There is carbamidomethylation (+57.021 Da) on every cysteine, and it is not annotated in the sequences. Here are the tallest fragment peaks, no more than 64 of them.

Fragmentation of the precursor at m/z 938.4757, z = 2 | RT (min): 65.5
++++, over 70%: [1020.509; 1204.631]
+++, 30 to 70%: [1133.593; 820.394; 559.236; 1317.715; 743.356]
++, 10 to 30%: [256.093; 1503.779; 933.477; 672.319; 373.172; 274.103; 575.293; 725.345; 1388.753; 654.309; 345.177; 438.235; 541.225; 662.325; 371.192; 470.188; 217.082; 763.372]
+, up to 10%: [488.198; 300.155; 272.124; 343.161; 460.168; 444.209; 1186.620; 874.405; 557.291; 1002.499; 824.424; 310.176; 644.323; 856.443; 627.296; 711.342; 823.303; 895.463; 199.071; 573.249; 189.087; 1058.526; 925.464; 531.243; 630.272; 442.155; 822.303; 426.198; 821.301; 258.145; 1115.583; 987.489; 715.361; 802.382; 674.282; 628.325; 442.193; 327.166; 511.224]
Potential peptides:
  DTGVDALAISIGTSHGAYK [very strong]
Formula: C81H130N22O29
Error: -0.3 ppm
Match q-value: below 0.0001
Observed mass: 1874.937 Da
Interpreted peaks:
* 189.087 = a2
* 199.071 = b2-H2O
* 217.082 = b2
* 256.093 = b3-H2O
* 258.145 = internal-TGV
* 272.124 = internal-GVD
* 274.103 = b3
* 300.155 = internal-DAL
* 310.176 = y2
* 343.161 = internal-GVDA
* 345.177 = a4
* 371.192 = internal-DALA
* 373.172 = b4
* 438.235 = y4
* 470.188 = b5-H2O
* 488.198 = b5
* 531.243 = a6
* 541.225 = b6-H2O
* 559.236 = b6
* 575.293 = y5
* 644.323 = a7
* 654.309 = b7-H2O
* 662.325 = y6
* 672.319 = b7
* 715.361 = a8
* 725.345 = b8-H2O
* 743.356 = b8
* 763.372 = y7
* 802.382 = y8-H2O
* 820.394 = y8
* 856.443 = b9
* 925.464 = b10-H2O
* 933.477 = y9
* 1002.499 = y10-H2O
* 1020.509 = y10
* 1115.583 = y11-H2O
* 1133.593 = y11
* 1186.620 = y12-H2O
* 1204.631 = y12
* 1317.715 = y13
* 1388.753 = y14
* 1503.779 = y15

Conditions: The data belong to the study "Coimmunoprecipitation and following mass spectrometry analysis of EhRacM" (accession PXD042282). Species sampled: Entamoeba histolytica HM-1:IMSS. Conditions of this sample: strain: HM-1:IMSS; material: trophozoites; genotype: HA-EhRacM overexpression; treatment: DSP crosslinking; medium: BIS medium; extract: anti-HA co-immunoprecipitation eluate. Proteins were subjected to digestion with trypsin. Spectrometer: Orbitrap Fusion Lumos.